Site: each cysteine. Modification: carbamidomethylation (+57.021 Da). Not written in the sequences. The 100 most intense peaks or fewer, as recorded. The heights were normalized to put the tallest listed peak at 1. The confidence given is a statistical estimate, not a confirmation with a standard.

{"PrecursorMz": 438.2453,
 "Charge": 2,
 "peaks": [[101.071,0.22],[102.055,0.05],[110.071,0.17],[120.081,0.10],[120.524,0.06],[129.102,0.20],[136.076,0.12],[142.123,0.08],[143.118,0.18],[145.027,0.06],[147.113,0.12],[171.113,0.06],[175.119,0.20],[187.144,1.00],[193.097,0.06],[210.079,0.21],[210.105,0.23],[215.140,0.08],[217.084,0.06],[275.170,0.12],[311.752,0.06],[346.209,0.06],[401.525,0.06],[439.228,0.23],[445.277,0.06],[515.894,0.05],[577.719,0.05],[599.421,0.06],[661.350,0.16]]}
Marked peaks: 147.113 y1 | 275.170 y3 | 346.209 y4 | 445.277 y5 | 661.350 y7 | 215.140 b2 | 129.102 y1-H2O | 187.144 a2 | 143.118 int(VA-CO) | 171.113 int(VA) | 217.084 int(SE) | 102.055 E immonium
Rank 1: TLSEVAGAK
Probability: 0.99
Other candidates: none found
Mods: none; Molecular formula: C37H66N10O14; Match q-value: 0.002

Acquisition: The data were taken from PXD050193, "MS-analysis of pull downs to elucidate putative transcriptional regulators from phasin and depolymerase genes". Sample: Cupriavidus necator H16. The sample: strain: Re2058/pCB113 (derived from H16); material: promoter pull-down eluate from crude protein extract; medium: mineral salts medium with canola oil and urea; treatment: promoter DNA pull-down. The digest was prepared with trypsin. The instrument used was Q Exactive HF. Fragments with a clear isotope pattern were recalculated as singly charged ions.